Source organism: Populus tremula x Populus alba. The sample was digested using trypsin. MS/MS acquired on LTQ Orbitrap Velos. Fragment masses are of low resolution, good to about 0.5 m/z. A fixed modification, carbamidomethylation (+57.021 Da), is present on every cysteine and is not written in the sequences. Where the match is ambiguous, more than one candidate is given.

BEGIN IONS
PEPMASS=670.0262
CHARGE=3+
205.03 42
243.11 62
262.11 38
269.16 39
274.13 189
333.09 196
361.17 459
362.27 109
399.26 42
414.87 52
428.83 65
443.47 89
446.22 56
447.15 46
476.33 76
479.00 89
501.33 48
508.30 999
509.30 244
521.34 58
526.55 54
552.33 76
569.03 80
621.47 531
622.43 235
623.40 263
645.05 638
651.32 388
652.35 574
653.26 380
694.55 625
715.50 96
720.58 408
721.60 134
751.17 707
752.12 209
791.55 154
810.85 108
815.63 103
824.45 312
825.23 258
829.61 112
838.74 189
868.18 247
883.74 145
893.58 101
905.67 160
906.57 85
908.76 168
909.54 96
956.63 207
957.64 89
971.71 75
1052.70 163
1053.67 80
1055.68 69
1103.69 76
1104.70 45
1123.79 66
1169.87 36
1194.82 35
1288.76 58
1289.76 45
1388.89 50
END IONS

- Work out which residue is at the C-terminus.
  R = arginine.

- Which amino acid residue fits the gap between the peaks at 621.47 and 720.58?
  A gap of 99.11 fits valine (V), residue mass 99.07.

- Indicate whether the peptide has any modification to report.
  Yes. Reportable: oxidation on M2.

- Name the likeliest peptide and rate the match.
  GM(+15.99)GAPLATVAAFNAVLFSVR (almost certain, 99%)

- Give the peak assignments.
  205.03 → b2
262.11 → b3
274.13 → y2
333.09 → b4
361.17 → y3
362.27 → y3 isotope
443.47 → b10++
479.00 → b11++
508.30 → y4
509.30 → y4 isotope
552.33 → b12++
621.47 → y5
622.43 → y5 isotope
645.05 → b14++
694.55 → b15++
715.50 → b8
720.58 → y6
721.60 → y6 isotope
751.17 → b16++
791.55 → y7
815.63 → b17-H2O++
824.45 → b17++
829.61 → y16-H2O++
838.74 → y16++
868.18 → b18++
893.58 → y18-H2O++
905.67 → y8
906.57 → y8 isotope
908.76 → b19-H2O++
956.63 → b11
957.64 → b11 isotope
1052.70 → y9
1053.67 → y9 isotope
1103.69 → b12
1104.70 → b12 isotope
1123.79 → y10
1194.82 → y11
1288.76 → b14
1289.76 → b14 isotope

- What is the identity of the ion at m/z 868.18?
  The ion b18++ accounts for m/z 868.18: the first 18 residues (GMGAPLATVAAFNAVLFS), charge 2+.

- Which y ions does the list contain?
  y2, y3, y4, y5, y6, y7, y8, y9, y10, y11 and y16.

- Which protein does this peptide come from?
  Uncharacterized protein (D5086_001290, A0ACC4CZH2), residues 96 to 115 (not unique: other genes encoding it, 1).

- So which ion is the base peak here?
  Assignment for m/z 508.30: y4, i.e. the last 4 residues (FSVR), charge 1+.